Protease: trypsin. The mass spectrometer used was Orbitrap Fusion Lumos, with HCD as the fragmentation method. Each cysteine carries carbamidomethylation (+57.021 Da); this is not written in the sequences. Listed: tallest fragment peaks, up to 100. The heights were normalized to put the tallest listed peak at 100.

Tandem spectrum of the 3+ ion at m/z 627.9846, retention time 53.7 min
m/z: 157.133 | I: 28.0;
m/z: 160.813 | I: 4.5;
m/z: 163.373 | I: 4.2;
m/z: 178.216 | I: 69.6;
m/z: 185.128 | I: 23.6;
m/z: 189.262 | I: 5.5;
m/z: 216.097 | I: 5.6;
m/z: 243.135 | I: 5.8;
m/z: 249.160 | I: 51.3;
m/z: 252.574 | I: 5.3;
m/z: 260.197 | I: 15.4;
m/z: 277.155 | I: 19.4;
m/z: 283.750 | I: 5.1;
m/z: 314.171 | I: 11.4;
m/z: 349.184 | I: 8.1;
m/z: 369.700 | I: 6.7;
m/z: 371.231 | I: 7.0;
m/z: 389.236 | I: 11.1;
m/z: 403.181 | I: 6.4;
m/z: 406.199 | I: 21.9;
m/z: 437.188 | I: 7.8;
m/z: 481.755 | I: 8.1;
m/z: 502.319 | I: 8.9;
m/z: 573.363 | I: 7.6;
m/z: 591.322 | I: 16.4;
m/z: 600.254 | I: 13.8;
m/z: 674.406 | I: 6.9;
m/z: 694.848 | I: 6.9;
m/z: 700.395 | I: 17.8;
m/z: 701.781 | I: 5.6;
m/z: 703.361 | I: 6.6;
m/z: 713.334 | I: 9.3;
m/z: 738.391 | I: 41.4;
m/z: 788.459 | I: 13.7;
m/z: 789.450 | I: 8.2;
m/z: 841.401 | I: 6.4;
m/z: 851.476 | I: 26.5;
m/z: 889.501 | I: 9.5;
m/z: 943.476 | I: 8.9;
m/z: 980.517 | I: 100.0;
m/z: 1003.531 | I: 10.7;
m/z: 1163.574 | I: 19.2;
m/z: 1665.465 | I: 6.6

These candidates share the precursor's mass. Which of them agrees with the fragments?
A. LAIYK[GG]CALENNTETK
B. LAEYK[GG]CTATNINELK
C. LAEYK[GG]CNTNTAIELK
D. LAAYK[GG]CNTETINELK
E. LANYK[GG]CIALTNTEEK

C
b and y ions matched in the spectrum: 1 for A, 7 for B, 12 for C, 3 for D and 1 for E.

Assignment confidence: secure
Marked peaks: y2 = 260.197, y3 = 389.236, y4 = 502.319, y5 = 573.363, y6 = 674.406, y7 = 788.459, y8 = 889.501, y9 = 1003.531, y10 = 1163.574, y11(2+) = 703.361, b2 = 185.128, b3 = 314.171, y3-H2O = 371.231, y11-NH3(2+) = 694.848, a2 = 157.133